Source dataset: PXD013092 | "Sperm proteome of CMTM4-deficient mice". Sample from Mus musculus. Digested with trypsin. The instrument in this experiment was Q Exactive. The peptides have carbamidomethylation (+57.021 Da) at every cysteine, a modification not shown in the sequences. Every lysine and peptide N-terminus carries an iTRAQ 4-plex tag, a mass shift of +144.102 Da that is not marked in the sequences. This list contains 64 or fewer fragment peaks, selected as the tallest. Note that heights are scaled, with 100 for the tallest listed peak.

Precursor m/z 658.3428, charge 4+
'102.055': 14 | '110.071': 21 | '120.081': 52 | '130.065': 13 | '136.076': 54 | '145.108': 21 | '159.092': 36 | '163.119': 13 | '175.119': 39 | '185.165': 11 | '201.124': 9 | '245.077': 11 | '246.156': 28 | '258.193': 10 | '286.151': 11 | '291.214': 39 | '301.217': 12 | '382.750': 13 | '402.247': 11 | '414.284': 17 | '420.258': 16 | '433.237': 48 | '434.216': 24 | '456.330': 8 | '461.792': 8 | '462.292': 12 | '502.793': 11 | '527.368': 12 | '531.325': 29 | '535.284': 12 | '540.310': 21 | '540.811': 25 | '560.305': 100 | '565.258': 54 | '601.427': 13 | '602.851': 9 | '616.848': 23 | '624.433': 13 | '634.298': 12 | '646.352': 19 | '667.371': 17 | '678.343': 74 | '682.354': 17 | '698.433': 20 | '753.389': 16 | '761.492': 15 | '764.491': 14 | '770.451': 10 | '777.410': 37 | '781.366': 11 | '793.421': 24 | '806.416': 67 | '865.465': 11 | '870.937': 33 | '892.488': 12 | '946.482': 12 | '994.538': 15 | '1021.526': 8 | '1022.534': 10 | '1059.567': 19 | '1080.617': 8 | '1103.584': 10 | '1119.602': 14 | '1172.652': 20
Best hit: RIPIHNEDITYDELVLMMQR - 99%
Modifications: only the fixed ones
Formula: C112[13C]3H188N31[15N]O34S2
Monoisotopic mass: 2629.3478 Da
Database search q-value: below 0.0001
Protein: TFG protein (Tfg, Q9Z1A1)
Protein positions: 23-42
Protein's organism: Mus musculus
Precursor neutral mass: 2629.342 Da
Ions assigned:
y1: 175.119
y3: 434.216
y4: 565.258
y5: 678.343
y6: 777.410
b4: 624.433
b5: 761.492
b7++: 502.793
b8: 1119.602
b8++: 560.305
b9++: 616.848
b10++: 667.371
b12++: 806.416
b13++: 870.937
y2-NH3: 286.151
internal ED: 245.077
Imm-E: 102.055
Imm-H: 110.071
Imm-Y: 136.076
intact tag: 145.108